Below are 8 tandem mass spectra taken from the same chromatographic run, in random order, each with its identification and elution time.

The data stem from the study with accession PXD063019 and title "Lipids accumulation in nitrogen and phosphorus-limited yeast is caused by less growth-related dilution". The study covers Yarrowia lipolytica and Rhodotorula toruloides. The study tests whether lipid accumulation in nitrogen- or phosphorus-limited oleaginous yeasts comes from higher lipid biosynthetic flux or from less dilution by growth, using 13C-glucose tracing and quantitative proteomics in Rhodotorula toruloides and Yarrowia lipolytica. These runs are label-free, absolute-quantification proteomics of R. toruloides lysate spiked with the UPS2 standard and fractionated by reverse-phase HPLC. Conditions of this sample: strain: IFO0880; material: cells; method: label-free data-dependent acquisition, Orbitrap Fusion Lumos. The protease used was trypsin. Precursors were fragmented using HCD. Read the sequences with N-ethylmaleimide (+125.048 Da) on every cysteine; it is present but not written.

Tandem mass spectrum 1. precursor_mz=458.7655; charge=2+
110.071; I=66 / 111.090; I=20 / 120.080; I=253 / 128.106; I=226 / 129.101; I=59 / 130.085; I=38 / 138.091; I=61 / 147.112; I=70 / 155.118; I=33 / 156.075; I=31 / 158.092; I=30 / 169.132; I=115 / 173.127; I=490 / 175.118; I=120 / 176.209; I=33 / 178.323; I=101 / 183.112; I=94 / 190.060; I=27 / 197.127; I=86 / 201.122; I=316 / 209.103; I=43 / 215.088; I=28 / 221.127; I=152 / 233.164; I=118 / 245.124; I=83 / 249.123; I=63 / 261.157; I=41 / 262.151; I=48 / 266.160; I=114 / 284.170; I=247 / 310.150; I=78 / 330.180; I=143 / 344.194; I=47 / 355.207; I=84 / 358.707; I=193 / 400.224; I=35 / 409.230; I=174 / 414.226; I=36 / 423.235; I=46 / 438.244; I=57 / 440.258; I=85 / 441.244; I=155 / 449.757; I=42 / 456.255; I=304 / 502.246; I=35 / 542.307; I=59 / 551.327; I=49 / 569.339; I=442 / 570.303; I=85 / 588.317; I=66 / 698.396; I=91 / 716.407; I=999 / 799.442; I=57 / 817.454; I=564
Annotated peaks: y1 +K = 147.112 | y2 +H = 284.170 | y3 +A = 355.207 | y4 +T = 456.255 | y5 +L = 569.339 | y6 +F = 716.407 | y6^2 = 358.707 | y7 +T = 817.454 | y7^2 = 409.230 | b2 +VT = 201.122 | y1-H2O = 129.101 | y1-NH3 = 130.085 | y2-H2O = 266.160 | y4-H2O = 438.244 | y5-H2O = 551.327 | y6-H2O = 698.396 | y7-H2O = 799.442 | y7-H2O^2 = 400.224 | b2-H2O = 183.112 | b3-H2O = 330.180 | a2 = 173.127 | precursor-H2O^2 = 449.757 | AH internal = 209.103 | TF-CO internal = 221.127 | FL-CO internal = 233.164 | TF internal = 249.123 | FL internal = 261.157 | TAH internal = 310.150 | LTAH internal = 423.235 | Imm-H = 110.071 | Imm-F = 120.080
Ranking:
1. VTFLTAHK (confident)
Recorded at 33.7 min

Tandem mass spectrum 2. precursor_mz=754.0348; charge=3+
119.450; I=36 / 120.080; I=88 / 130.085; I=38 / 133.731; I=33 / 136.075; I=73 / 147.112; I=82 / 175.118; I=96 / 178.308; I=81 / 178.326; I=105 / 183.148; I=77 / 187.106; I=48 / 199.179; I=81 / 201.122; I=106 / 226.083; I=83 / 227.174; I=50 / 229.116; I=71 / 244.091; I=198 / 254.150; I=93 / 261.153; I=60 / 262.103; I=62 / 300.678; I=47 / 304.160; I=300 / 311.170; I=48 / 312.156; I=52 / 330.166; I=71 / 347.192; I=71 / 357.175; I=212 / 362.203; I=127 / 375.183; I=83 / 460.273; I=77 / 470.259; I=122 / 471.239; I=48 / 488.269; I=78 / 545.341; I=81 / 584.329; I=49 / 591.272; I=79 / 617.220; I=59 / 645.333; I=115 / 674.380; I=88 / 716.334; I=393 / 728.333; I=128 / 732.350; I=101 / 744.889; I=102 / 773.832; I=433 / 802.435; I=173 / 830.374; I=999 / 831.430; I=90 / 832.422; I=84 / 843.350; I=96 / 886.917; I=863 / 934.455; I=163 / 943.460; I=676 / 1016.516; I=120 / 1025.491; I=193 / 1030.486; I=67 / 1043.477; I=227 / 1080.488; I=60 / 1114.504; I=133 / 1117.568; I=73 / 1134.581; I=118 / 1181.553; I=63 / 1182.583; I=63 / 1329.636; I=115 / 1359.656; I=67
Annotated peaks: y1 +R = 175.118 | y2 +E = 304.160 | y5 +ATD = 591.272 | y6 +H = 728.333 | y7 +D = 843.350 | y9 +SL = 1043.477 | y10 +A = 1114.504 | y14^2 = 773.832 | y15^2 +L = 830.374 | y16^2 +I = 886.917 | y17^2 +L = 943.460 | b3 +SSS = 262.103 | b4 +I = 375.183 | b5 +L = 488.269 | y17-H2O^2 = 934.455 | b3-H2O = 244.091 | b4-H2O = 357.175 | b5-H2O = 470.259 | a4 = 347.192 | a5 = 460.273 | IL-CO internal = 199.179 | SI internal = 201.122 | IL internal = 227.174 | LD internal = 229.116
Ranking:
1. SSSILILDESTASLDHATDER (confident)
Recorded at 70.2 min

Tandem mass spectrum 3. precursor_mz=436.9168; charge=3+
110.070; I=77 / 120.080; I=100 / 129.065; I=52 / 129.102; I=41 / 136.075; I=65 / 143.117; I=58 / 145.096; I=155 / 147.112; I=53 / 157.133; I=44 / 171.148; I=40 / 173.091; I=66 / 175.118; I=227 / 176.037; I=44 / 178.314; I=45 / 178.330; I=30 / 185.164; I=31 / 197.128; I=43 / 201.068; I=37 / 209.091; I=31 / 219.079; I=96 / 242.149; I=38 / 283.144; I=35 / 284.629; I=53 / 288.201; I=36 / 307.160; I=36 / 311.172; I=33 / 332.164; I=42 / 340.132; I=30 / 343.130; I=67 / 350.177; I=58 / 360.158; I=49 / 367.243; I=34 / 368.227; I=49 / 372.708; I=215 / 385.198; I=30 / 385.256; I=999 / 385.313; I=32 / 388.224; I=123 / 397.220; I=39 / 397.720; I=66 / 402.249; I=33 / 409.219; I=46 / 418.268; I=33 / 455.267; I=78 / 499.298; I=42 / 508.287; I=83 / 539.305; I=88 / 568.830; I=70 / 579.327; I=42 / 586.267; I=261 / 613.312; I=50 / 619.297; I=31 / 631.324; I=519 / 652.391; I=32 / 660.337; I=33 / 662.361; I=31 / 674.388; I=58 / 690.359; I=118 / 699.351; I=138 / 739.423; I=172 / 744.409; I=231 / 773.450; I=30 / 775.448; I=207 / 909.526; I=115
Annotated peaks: y1 +R = 175.118 | y2 +I = 288.201 | y3 +N = 402.249 | y4 +H = 539.305 | y5 +I = 652.391 | y6 +S = 739.423 | y8 +GL = 909.526 | y8^2 = 455.267 | y11^2 +GGI = 568.830 | b2 +TA = 173.091 | a2 = 145.096 | Imm-H = 110.070
Ranking:
1. TAGGIGLSIHNIR (confident)
Recorded at 48.3 min

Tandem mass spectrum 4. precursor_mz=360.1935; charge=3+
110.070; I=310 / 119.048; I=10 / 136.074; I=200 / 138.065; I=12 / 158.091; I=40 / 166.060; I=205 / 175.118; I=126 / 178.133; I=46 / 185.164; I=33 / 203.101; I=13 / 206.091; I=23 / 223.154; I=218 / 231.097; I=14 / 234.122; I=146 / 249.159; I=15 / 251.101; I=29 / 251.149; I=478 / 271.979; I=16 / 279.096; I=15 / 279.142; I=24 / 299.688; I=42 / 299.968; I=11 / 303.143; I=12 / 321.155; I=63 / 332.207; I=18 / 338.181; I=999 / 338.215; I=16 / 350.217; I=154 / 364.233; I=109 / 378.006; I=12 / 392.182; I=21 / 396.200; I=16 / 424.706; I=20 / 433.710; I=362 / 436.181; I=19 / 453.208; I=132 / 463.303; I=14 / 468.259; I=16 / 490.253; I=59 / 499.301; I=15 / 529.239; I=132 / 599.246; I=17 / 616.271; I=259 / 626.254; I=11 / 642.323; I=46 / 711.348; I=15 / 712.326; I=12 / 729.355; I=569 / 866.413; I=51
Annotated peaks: y1 +R = 175.118 | y2 +Y = 338.181 | y3 +D = 453.208 | y4 +Y = 616.271 | y5 +L = 729.355 | y6 +H = 866.413 | y6^2 = 433.710 | y7^2 +I = 490.253 | b3 +VIH = 350.217 | b4 +L = 463.303 | y1-NH3 = 158.091 | y2-NH3 = 321.155 | y3-NH3 = 436.181 | y4-NH3 = 599.246 | y5-H2O = 711.348 | y5-NH3 = 712.326 | y6-H2O^2 = 424.706 | b3-H2O = 332.207 | a2 = 185.164 | IH-CO internal = 223.154 | YD-CO internal = 251.101 | IH internal = 251.149 | YD internal = 279.096 | IHL internal = 364.233 | LYD internal = 392.182 | HLYD internal = 529.239 | Imm-H = 110.070 | Imm-Y = 136.074
Ranking:
1. VIHLYDYR (confident)
Recorded at 42.1 min

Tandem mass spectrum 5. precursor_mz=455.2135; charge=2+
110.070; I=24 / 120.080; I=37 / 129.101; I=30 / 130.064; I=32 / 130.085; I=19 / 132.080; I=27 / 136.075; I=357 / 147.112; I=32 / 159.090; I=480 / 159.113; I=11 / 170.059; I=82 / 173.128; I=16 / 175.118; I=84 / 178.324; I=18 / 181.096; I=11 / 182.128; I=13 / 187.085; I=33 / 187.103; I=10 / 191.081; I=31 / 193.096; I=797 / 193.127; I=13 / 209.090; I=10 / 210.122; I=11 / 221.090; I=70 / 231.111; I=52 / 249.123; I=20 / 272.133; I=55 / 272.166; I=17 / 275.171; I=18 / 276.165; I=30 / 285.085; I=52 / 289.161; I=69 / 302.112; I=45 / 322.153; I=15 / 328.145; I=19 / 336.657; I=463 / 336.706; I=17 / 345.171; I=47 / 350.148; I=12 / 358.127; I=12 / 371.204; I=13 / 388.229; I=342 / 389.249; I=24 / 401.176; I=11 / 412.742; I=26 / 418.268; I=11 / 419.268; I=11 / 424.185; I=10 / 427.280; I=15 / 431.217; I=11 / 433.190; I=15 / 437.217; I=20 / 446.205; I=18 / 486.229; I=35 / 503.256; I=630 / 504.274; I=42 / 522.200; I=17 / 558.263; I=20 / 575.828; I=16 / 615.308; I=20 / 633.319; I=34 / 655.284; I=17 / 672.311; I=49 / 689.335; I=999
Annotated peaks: y1 +R = 175.118 | y2 +N = 289.161 | y3 +V = 388.229 | y4 +D = 503.256 | y5 +W = 689.335 | y5^2 = 345.171 | b2 +GY = 221.090 | b4 +WD = 522.200 | y2-NH3 = 272.133 | y3-NH3 = 371.204 | y4-NH3 = 486.229 | y5-NH3 = 672.311 | y5-NH3^2 = 336.657 | a2 = 193.096 | precursor-H2O^2 = 446.205 | WD internal = 302.112 | YW-CO internal = 322.153 | YW internal = 350.148 | Imm-Y = 136.075 | Imm-W = 159.090
Ranking:
1. GYWDVNR (confident)
Recorded at 38.3 min

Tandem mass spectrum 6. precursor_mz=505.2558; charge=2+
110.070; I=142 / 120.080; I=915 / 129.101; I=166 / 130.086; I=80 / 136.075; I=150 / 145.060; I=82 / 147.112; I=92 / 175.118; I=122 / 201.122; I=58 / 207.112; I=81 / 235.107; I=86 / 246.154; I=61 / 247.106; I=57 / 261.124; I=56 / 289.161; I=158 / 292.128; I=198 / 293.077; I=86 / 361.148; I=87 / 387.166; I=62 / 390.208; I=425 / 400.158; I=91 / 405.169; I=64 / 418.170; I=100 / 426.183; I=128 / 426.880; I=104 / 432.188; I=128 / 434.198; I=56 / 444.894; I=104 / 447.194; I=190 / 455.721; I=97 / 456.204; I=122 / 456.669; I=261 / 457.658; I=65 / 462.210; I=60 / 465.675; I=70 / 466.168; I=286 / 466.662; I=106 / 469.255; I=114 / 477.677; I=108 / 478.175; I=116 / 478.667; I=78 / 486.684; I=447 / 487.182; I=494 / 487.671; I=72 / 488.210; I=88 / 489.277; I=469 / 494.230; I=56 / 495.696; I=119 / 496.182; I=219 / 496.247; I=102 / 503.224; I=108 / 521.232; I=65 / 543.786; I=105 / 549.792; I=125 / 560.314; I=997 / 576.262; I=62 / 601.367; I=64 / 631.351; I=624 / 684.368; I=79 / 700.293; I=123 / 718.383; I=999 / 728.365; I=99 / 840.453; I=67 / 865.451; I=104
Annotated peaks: y1 +R = 175.118 | y3 +GG = 289.161 | y4 +T = 390.208 | y5 +V = 489.277 | y6 +A = 560.314 | y7 +A = 631.351 | y8 +S = 718.383 | y9 +F = 865.451 | b2 +SG = 145.060 | b3 +F = 292.128 | b6 +SAA = 521.232 | b4-H2O = 361.148 | b5-H2O = 432.188 | b6-H2O = 503.224 | precursor-H2O^2 = 496.247 | VT internal = 201.122 | FS-CO internal = 207.112 | FS internal = 235.107 | Imm-F = 120.080
Ranking:
1. SGFSAAVTGGR (confident)
Recorded at 34.3 min

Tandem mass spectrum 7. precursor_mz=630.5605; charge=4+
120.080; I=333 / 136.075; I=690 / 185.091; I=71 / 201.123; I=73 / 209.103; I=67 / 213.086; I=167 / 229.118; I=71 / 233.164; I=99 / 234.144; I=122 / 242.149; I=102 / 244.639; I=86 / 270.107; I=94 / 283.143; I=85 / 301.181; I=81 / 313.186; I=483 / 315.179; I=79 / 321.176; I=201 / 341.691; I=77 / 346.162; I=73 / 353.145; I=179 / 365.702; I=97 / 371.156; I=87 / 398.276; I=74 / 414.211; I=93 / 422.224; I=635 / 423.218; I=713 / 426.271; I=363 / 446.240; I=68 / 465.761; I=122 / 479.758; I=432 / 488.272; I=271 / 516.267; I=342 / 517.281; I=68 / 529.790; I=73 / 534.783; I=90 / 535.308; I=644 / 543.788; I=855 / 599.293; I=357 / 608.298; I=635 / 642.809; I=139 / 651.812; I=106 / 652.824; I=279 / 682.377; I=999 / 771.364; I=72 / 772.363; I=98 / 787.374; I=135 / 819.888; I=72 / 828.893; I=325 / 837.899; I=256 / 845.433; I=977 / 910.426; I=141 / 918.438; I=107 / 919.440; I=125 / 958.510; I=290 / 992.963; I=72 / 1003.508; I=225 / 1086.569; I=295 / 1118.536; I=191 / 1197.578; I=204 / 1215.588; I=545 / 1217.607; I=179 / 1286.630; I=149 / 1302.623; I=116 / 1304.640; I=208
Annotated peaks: y2 +SK = 234.144 | y3 +S = 321.176 | y4 +T = 422.224 | y5 +I = 535.308 | y6 +F = 682.377 | y6^2 = 341.691 | y9 +GTY = 1003.508 | y10 +D = 1118.536 | y11 +P = 1215.588 | y11^2 = 608.298 | y12 +S = 1302.623 | y12^2 = 651.812 | b2 +AH = 209.103 | b3 +H = 346.162 | b5 +GI = 516.267 | b6^2 +I = 315.179 | b7^2 +T = 365.702 | b8 +D = 845.433 | b8^2 = 423.218 | b9 +L = 958.510 | b9^2 = 479.758 | b10 +Q = 1086.569 | b10^2 = 543.788 | b11 +M = 1217.607 | b12 +S = 1304.640 | b12^2 = 652.824 | b15^2 +PDG = 787.374 | b16^2 +T = 837.899 | b18^2 +YF = 992.963 | y11-H2O = 1197.578 | y11-H2O^2 = 599.293 | y12-H2O^2 = 642.809 | y14-H2O^2 = 772.363 | b8-H2O^2 = 414.211 | b10-H2O^2 = 534.783 | b12-H2O = 1286.630 | b16-H2O^2 = 828.893 | b17-H2O^2 = 910.426 | a5 = 488.272 | SP internal = 185.091 | DL-CO internal = 201.123 | PD internal = 213.086 | DL internal = 229.118 | LQ internal = 242.149 | PDG internal = 270.107 | PDGT internal = 371.156 | Imm-F = 120.080 | Imm-Y = 136.075
Ranking:
1. AHHGIITDLQMSPDGTYFITSSK (confident)
Recorded at 67.5 min

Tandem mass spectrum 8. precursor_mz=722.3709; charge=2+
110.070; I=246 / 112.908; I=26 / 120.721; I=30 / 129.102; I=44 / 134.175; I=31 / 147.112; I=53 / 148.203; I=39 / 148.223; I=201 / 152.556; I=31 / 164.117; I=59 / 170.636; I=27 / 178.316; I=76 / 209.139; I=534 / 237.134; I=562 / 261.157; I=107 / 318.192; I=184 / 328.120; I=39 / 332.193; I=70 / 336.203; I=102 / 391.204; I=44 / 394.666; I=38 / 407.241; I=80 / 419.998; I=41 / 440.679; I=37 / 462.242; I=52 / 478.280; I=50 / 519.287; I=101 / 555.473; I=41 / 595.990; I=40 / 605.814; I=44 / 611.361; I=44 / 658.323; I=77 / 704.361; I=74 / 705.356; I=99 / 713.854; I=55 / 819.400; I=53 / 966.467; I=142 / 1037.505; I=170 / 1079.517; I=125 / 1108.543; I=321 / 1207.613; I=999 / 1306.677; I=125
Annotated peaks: y1 +K = 147.112 | y4 +SER = 519.287 | y6 +AD = 705.356 | y7 +N = 819.400 | y8 +F = 966.467 | y9 +A = 1037.505 | y10 +A = 1108.543 | y11 +V = 1207.613 | y12 +V = 1306.677 | b2 +HV = 237.134 | b3 +V = 336.203 | b4 +A = 407.241 | b5 +A = 478.280 | y1-H2O = 129.102 | b3-H2O = 318.192 | a2 = 209.139 | precursor-NH3^2 = 713.854 | Imm-H = 110.070
Ranking:
1. HVVAAFNADSERK (confident)
Recorded at 24.8 min